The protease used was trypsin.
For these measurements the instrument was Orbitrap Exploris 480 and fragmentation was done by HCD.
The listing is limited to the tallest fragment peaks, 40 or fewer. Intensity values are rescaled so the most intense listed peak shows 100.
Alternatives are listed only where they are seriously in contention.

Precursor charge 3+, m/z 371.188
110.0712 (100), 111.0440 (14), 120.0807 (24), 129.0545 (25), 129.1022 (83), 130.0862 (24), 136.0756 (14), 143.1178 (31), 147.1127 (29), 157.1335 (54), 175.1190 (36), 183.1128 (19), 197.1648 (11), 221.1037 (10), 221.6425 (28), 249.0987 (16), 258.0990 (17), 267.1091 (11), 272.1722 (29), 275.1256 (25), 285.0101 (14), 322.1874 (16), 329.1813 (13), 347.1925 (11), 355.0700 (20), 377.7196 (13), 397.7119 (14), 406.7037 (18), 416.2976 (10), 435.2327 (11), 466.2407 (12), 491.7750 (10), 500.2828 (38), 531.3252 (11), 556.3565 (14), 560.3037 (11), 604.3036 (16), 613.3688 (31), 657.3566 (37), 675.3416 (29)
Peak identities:
175.12,y1
604.30,y5
675.34,y6
406.70,y7^2
143.12,a2
110.07,imm(H)
Proposed peptide: AVEHANSIDR, more likely than not, 80% or none of these, less likely, 20%
Measured neutral mass: 1110.542 Da